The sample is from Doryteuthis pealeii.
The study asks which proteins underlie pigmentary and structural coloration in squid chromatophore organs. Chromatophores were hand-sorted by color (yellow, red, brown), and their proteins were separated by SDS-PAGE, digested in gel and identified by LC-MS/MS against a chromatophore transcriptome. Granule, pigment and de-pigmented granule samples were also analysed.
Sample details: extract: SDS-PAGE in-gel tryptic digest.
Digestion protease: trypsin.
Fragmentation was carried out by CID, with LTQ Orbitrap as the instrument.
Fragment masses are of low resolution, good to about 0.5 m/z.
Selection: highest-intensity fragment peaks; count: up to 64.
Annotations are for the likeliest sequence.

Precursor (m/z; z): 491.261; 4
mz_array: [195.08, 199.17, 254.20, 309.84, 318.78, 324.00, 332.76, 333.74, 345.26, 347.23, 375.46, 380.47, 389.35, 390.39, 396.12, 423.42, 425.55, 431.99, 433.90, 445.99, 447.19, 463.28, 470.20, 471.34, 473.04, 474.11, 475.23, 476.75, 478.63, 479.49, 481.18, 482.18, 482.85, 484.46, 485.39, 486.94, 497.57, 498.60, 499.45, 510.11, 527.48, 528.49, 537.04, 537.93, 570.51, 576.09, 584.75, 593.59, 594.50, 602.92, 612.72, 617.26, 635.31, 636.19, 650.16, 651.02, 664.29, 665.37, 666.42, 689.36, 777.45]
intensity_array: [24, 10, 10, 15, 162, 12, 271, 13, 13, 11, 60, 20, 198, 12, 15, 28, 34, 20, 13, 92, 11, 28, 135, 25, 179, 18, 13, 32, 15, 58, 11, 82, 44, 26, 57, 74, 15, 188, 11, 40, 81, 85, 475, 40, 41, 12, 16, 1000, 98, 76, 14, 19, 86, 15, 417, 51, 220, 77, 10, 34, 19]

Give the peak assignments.
463.28 y5, 689.36 y7 +PE, 423.42 y8++ +R, 473.04 y9++ +V, 537.04 y10++ +Q, 593.59 y11++ +I, 650.16 y12++ +I, 498.60 y14+++ +GH, 470.20 b4, 664.29 b6 +GH, 332.76 b6++, 389.35 b7++ +I, 445.99 b8++ +I, 486.94 precursor-H2O++++, 471.34 b4 iso1, 665.37 b6 iso1

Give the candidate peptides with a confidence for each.
RPSEGHIIQVRPEGGSSR
Assignment confidence: 99%

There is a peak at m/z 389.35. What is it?
m/z 389.35 is identified as b7++, representing the first 7 residues (RPSEGHI), charge 2+.

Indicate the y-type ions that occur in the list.
y5, y7, y8, y9, y10, y11, y12 and y14.

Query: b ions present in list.
b4, b6, b7 and b8.